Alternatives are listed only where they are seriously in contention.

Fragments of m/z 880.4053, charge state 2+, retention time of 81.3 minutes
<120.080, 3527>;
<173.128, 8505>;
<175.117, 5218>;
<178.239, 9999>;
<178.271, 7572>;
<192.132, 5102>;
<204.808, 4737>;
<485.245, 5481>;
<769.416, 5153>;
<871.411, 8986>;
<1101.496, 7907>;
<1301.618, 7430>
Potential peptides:
- TVEESLDKEEDYFR | 0.90
Mods: none
Elemental formula: C76H114N18O30
Mass error: +0.7 ppm
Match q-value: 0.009
Measured neutral mass: 1758.796 Da
Stretches of unproven order: T1-E4, S5-L6, D7-D11, Y12-F13
Marked peaks: 175.117 (y1); 485.245 (y3); 1101.496 (y8); 1301.618 (y10); 173.128 (a2); 871.411 (precursor-H2O²⁺); 120.080 (imm F)

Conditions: Experimental condition: organism: Saccharomyces cerevisiae. Enzymatic digestion was performed using trypsin. Ions fragmented via HCD.